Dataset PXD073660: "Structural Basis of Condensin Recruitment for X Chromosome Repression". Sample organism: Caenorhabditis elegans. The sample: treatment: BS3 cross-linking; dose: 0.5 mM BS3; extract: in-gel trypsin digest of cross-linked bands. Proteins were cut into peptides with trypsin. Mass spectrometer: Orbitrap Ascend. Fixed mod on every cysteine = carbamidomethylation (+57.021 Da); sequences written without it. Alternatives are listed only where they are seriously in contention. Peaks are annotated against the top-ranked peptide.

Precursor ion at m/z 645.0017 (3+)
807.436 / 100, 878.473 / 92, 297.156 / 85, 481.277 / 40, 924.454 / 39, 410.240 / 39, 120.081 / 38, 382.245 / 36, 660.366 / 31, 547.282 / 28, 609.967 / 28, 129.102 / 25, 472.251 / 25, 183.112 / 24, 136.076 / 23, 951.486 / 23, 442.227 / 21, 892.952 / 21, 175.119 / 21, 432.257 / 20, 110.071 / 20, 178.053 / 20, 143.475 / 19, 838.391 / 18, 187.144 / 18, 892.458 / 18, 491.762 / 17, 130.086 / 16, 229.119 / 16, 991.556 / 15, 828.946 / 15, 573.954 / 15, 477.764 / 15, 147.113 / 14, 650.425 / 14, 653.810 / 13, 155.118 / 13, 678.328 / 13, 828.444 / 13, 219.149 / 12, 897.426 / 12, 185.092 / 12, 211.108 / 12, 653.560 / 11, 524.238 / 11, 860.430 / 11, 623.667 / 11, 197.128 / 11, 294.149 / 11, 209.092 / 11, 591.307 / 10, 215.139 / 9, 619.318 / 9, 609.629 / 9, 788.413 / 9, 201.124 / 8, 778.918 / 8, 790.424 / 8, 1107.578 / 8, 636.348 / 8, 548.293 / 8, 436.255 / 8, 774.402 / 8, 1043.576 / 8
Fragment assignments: 110.071 is immonium H | 120.081 is immonium F | 129.102 is y1-H2O | 130.086 is y1-NH3 | 147.113 is y1 | 187.144 is a2 | 197.128 is b2-H2O | 215.139 is b2 | 294.149 is y2 | 442.227 is b8++ | 491.762 is b9++ | 524.238 is y4 | 619.318 is y5-H2O | 623.667 is prec-CH4SO+++ | 774.402 is y7-CH4SO | 838.391 is y7 | 951.486 is y8 | 1043.576 is y10-CH4SO | 1107.578 is y10
Call: ITPFT[Dehydrated]FHGVISNITEM[Oxidation]K, 0.75 or IT[Dehydrated]PFTFHGVISNITEM[Oxidation]K, 0.05
Localization is not certain.
From protein: Zinc finger protein sdc-3 (sdc-3, P34706)
Organism: Caenorhabditis elegans
Observed mass: 1931.983 Da